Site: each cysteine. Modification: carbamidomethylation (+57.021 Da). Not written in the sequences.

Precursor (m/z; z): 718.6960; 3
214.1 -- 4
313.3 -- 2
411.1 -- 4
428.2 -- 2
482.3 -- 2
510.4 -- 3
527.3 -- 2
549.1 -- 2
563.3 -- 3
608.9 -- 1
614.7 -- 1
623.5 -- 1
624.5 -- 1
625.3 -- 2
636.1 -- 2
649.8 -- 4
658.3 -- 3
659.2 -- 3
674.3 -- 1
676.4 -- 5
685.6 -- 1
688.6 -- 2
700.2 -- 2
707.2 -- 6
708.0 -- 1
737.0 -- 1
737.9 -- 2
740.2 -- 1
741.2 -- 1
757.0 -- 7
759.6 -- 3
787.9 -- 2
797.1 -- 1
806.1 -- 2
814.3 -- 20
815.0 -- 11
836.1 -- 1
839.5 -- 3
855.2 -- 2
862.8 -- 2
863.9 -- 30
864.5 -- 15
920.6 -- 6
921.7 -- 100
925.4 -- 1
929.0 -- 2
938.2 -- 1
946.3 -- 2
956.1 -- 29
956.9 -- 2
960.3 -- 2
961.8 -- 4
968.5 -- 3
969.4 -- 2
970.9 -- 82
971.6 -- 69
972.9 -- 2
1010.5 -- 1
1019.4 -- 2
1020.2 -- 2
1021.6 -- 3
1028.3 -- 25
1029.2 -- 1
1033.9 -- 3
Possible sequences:
- VNVDVDVDAMKEYITDISK: 0.99
Molecular formula: C93H152N22O34S; Theoretical neutral mass: 2153.0562 Da; Precursor mass error: +4.6 ppm; Explained intensity: 56%; Bond coverage: 11 of 18; Taxon: Anaerotignum neopropionicum; Residues the ladder does not order: V7-M10, T15-K19
Peak labels:
  563.3 y5
  676.4 y6
  839.5 y7
  968.5 y8
  549.1 y9^2
  757.0 y13^2
  814.3 y14^2
  863.9 y15^2
  921.7 y16^2
  970.9 y17^2
  1028.3 y18^2
  214.1 b2
  510.4 b5-17
  969.4 y8 isotope

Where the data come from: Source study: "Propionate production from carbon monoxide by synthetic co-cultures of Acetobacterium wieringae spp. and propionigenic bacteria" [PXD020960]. Organisms in this study: Acetobacterium wieringae and Anaerotignum neopropionicum DSM 3847. The sample: strain: Acetobacterium wieringae strain JM + Anaerotignum neopropionicum DSM 3847; material: cell pellet; treatment: carbon monoxide with 20 mM acetate; medium: basal medium with 1 mM formate, 0.1 g/L yeast extract, 20 mM acetate, CO/N2/CO2 (50:30:20) headspace; time: day 15; extract: SDS lysate, in-gel trypsin digest; fraction: gel slice 2. The enzyme used for digestion was trypsin. These are CID spectra acquired on LTQ Orbitrap. Fragment masses are of low resolution, good to about 0.5 m/z.